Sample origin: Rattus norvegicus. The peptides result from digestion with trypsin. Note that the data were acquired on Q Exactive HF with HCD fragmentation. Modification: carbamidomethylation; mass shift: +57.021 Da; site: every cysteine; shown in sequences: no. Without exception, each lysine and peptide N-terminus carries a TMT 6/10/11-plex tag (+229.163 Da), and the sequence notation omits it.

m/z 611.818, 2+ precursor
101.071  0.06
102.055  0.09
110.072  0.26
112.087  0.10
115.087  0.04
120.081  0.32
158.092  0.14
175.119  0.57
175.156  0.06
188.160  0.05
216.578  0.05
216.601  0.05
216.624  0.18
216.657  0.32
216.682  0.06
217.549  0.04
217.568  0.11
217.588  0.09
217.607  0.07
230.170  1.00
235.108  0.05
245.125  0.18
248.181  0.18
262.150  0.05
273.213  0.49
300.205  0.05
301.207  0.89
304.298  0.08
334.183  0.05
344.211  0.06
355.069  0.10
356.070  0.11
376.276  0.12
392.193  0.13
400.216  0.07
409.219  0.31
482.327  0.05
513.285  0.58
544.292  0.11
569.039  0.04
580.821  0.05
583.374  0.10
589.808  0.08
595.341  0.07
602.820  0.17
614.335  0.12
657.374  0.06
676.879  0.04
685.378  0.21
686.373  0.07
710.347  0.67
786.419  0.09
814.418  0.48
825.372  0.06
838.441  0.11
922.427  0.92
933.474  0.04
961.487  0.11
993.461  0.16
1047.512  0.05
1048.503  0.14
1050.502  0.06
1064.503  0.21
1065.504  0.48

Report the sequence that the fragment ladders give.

The precursor ion at m/z 611.818 carries charge 2+, so its neutral mass is 1221.621 Da.

The y series goes from the C-terminus, and its starting value is water plus a proton (19.018):
y1 175.119: +156.101 = R
y2 262.150: +87.031 = S
y3 409.219: +147.069 = F
y(n) 710.347: +301.128 = an unassigned stretch
y(n) 825.372: +115.025 = D
y(n) 922.427: +97.055 = P
Mass difference, last y ion to MH+: 300.20 = A with the terminal +229.16

We read the b series from the N-terminus, starting from a proton (1.007):
b1 301.207: +300.200 = A with the terminal +229.16
b3 513.285: +212.078 = a mass that would fit D + P
b4 614.335: +101.050 = T
b5 685.378: +71.043 = A
b6 814.418: +129.040 = E
b7 961.487: +147.069 = F
b8 1048.503: +87.016 = S
MH+ less water exceeds the last b ion by 156.12, corresponding to R

Peptide matched to the spectrum: APDTAEFSR, computed mass 1221.619 Da.

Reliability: very high
Fragment assignments: 175.119 -> y1 | 262.150 -> y2 | 409.219 -> y3 | 710.347 -> y6 | 825.372 -> y7 | 922.427 -> y8 | 301.207 -> b1 | 513.285 -> b3 | 614.335 -> b4 | 685.378 -> b5 | 814.418 -> b6 | 961.487 -> b7 | 1048.503 -> b8 | 158.092 -> y1-NH3 | 245.125 -> y2-NH3 | 392.193 -> y3-NH3 | 273.213 -> a1 | 657.374 -> a5 | 786.419 -> a6 | 602.820 -> precursor-H2O++ | 235.108 -> internal-FS | 102.055 -> Imm-E | 112.087 -> Imm-R-NH3 | 120.081 -> Imm-F | 230.170 -> whole tag